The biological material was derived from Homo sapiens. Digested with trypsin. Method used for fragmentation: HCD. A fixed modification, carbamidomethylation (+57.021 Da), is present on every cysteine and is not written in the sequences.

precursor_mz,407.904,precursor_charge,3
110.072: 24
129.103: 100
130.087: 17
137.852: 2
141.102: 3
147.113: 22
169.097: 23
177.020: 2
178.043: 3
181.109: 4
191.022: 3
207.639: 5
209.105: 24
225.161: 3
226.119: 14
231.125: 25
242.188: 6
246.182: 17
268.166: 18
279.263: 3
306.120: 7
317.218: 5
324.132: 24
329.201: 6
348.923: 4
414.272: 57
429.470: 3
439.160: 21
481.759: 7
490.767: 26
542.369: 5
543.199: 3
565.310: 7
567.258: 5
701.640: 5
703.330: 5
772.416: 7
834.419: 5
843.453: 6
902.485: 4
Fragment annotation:
  147.11 y_1
  246.18 y_2
  317.22 y_3
  414.27 y_4
  207.64 y_4²⁺
  542.37 y_5
  329.20 y_6²⁺
  772.42 y_7
  843.45 y_8
  490.77 y_9²⁺
  242.19 b_2
  565.31 b_5
  129.10 y_1-H2O
  130.09 y_1-NH3
  481.76 y_9-H2O²⁺
  225.16 b_2-NH3
  141.10 int. PA-CO
  169.10 int. PA
  181.11 int. HA-CO
  209.11 int. HA
  268.17 int. PAV
  324.13 int. HAD
  439.16 int. HADD
  110.07 imm. H
Putative peptide: LKHADDKPAVK
P(correct): 99%
Explained intensity: 82% | Cleavages seen: 9 of 10 | Source protein: Lebercilin (LCA5, Q86VQ0) | Protein positions: 672-682 | Species: Homo sapiens | Neutral mass: 1220.690 Da | Residues the ladder does not order: L1-K2